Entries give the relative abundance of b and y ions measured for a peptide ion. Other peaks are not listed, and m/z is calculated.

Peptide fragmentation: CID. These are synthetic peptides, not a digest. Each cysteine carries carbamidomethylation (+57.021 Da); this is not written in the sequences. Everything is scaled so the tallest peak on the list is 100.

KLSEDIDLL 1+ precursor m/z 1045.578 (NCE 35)
458.261	4	b(4)
473.297	2	y(4)
573.288	17	b(5)
686.372	35	b(6)
801.399	77	b(7)
804.399	2	y(7)
914.483	100	b(8)
917.483	3	y(8)

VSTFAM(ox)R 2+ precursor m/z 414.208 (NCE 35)
175.119	3	y(1)
187.108	36	b(2)
270.634	19	y(4)++
288.155	3	b(3)
321.157	39	y(5)++
322.154	6	y(2)
364.673	8	y(6)++
393.191	31	y(3)
435.224	3	b(4)
540.260	36	y(4)
641.308	100	y(5)
653.296	3	b(6)
728.340	22	y(6)

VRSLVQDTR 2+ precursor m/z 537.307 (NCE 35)
175.119	2	y(1)
276.167	67	y(2)
519.252	5	y(4)
555.361	1	b(5)
683.420	1	b(6)
798.447	100	b(7)
818.437	3	y(7)

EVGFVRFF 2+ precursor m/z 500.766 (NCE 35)
166.086	34	y(1)
229.118	6	b(2)
313.155	11	y(2)
358.200	3	y(5)++
386.711	52	y(6)++
418.227	11	b(7)++
433.208	3	b(4)
436.245	2	y(7)++
469.256	60	y(3)
532.277	2	b(5)
568.324	100	y(4)
688.378	3	b(6)
715.393	3	y(5)
772.414	29	y(6)
835.446	5	b(7)

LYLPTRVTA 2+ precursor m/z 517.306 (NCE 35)
191.103	2	y(2)
277.155	56	b(2)
322.690	5	y(6)++
379.232	29	y(7)++
390.239	39	b(3)
422.258	2	b(7)++
446.272	1	y(4)
460.764	8	y(8)++
472.782	21	b(8)++
487.292	2	b(4)
547.320	2	y(5)
644.373	100	y(6)
744.440	1	b(6)
757.457	38	y(7)
843.509	4	b(7)

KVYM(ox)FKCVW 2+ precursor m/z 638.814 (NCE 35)
205.097	8	y(1)
228.171	4	b(2)
304.166	9	y(2)
391.234	6	b(3)
464.196	9	y(3)
487.235	12	b(7)++
525.233	3	y(7)++
536.770	100	b(8)++
538.269	10	b(4)
574.767	5	y(8)++
592.291	9	y(4)
685.338	19	b(5)
739.360	9	y(5)
813.433	28	b(6)
886.395	8	y(6)
973.463	7	b(7)
1049.458	19	y(7)
1072.532	17	b(8)
1148.527	9	y(8)

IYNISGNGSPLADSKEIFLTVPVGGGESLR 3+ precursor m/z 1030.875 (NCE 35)
618.321	1	y(6)
675.342	3	y(7)
823.905	1	b(16)++
871.463	100	y(9)
880.447	3	b(17)++
906.432	3	b(9)
953.981	5	b(18)++
970.532	8	y(10)
988.028	2	y(19)++
1003.484	2	b(10)
1010.523	6	b(19)++
1044.570	4	y(20)++
1061.047	5	b(20)++
1071.579	9	y(11)
1093.097	11	y(21)++
1110.581	19	b(21)++
1165.124	2	y(23)++
1184.663	3	y(12)
1222.145	1	y(24)++
1250.656	3	y(25)++
1294.172	7	y(26)++
1331.732	3	y(13)
1350.714	2	y(27)++

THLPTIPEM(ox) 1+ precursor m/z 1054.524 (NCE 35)
352.198	13	b(3)
392.149	28	y(3)
449.251	2	b(4)
505.233	6	y(4)
550.298	10	b(5)
663.382	100	b(6)
703.333	38	y(6)
816.417	18	y(7)
889.478	15	b(8)

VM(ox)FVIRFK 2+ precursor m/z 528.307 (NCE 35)
247.111	23	b(2)
294.181	8	y(2)
381.720	5	b(6)++
394.180	18	b(3)
405.255	19	y(6)++
450.282	23	y(3)
455.254	5	b(7)++
478.773	49	y(7)++
493.248	12	b(4)
563.366	34	y(4)
606.332	6	b(5)
662.435	30	y(5)
762.433	9	b(6)
809.503	100	y(6)
909.502	9	b(7)
956.539	2	y(7)

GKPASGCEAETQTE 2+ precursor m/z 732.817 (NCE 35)
249.108	14	y(2)
329.652	4	b(7)++
377.167	2	y(3)
441.246	5	b(5)
478.214	19	y(4)
544.737	10	b(11)++
607.257	8	y(5)
608.767	10	b(12)++
658.298	17	b(7)
659.291	49	b(13)++
678.294	22	y(6)
704.306	6	y(13)++
787.340	28	b(8)
858.377	29	b(9)
967.367	7	y(8)
987.420	100	b(10)
1024.389	6	y(9)
1088.468	41	b(11)
1111.421	13	y(10)
1216.526	99	b(12)
1279.511	77	y(12)